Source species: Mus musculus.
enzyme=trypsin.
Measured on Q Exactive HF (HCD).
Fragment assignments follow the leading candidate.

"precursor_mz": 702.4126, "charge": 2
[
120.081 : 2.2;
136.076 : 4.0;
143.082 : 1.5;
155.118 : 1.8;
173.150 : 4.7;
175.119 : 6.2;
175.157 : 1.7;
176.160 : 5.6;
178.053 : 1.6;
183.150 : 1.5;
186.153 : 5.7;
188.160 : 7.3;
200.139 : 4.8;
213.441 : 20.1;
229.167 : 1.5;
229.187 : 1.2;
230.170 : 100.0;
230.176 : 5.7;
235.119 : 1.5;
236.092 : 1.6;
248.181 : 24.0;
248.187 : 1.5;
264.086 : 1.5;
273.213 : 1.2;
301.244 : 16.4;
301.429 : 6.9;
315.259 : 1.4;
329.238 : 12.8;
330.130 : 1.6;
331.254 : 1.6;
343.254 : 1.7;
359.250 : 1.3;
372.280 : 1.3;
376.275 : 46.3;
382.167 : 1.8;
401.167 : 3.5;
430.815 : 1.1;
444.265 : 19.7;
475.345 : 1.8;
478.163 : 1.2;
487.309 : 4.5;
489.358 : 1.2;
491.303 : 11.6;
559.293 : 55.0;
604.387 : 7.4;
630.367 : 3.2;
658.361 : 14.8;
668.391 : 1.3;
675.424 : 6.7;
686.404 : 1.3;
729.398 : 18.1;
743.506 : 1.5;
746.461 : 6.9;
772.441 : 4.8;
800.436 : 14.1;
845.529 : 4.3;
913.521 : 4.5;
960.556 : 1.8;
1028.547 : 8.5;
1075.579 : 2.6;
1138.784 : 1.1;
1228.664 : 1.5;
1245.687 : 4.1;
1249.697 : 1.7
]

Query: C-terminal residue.
It is lysine (K).

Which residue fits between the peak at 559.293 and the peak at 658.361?
A difference of 99.068 is observed; it matches valine (V), residue mass 99.068.

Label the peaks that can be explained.
* 376.275 = y1 +K[TMT6plex]
* 491.303 = y2 +D
* 604.387 = y3 +L
* 675.424 = y4 +A
* 746.461 = y5 +A
* 845.529 = y6 +V
* 960.556 = y7 +D
* 1075.579 = y8 +D
* 329.238 = b1 +[TMT6plex]-V
* 444.265 = b2 +D
* 559.293 = b3 +D
* 658.361 = b4 +V
* 729.398 = b5 +A
* 800.436 = b6 +A
* 913.521 = b7 +L
* 1028.547 = b8 +D
* 359.250 = y1-NH3
* 301.244 = a1
* 630.367 = a4
* 772.441 = a6
* 143.082 = int(AA)
* 330.130 = int(DDV)
* 401.167 = int(DDVA)
* 230.170 = whole tag

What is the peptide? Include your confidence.
[TMT6plex]-VDDVAALDK[TMT6plex] (confidence 0.99)

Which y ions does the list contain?
y1, y2, y3, y4, y5, y6, y7 and y8.

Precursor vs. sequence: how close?
The calculated m/z comes out at 702.4109, for an error of +2.4 ppm.